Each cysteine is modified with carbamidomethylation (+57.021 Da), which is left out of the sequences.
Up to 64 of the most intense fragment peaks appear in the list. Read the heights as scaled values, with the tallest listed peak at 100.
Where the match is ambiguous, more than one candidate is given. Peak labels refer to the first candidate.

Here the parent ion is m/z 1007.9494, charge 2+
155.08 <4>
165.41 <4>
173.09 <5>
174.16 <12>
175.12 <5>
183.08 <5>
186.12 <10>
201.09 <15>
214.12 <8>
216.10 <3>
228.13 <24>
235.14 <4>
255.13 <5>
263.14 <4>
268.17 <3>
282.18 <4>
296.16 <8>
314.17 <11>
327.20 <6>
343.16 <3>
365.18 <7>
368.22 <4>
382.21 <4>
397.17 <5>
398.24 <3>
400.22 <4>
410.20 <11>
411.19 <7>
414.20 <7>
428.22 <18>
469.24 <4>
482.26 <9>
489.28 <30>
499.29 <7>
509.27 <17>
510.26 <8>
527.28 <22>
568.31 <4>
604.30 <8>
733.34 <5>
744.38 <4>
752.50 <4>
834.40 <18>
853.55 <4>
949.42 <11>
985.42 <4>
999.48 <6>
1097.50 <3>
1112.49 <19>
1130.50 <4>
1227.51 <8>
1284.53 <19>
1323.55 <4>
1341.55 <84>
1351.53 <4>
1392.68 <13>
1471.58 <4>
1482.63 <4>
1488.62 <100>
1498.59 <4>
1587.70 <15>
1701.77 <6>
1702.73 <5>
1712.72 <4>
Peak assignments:
173.09 a2+
175.12 y1+
183.08 b2-H2O+
186.12 internal NV-CO
201.09 b2+
214.12 internal NV
216.10 internal GTG
228.13 internal LN
296.16 b3-H2O+
314.17 b3+
327.20 internal LNV
398.24 internal ALNV
400.22 a4+
410.20 b4-H2O+
411.19 b4-NH3+
428.22 b4+
489.28 y5+
499.29 a5+
509.27 b5-H2O+
510.26 b5-NH3+
527.28 b5+
604.30 y6+
733.34 y7+
834.40 y8+
949.42 y9+
1112.49 y10+
1227.51 y11+
1284.53 y12+
1323.55 y13-H2O+
1341.55 y13+
1471.58 y14-NH3+
1488.62 y14+
1587.70 y15+
Candidate peptides:
* EALNVFGGDYDTEDGTGVR, 99%
Mods: none
Chemical formula: C85H127N23O34
Explained intensity: 77%
Bond coverage: 14 of 18
Measured neutral mass: 2013.884 Da
Order not shown by the fragments: E1-A2, G15-V18

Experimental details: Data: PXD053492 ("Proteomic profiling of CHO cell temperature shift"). The material is from Cricetulus griseus. Sample conditions: strain: CHO-K1 (monoclonal antibody producing); material: cells; medium: SFM-II; treatment: 37 °C (no shift). Proteins were cut into peptides with trypsin. Instrument: Orbitrap Eclipse (fragmentation by HCD).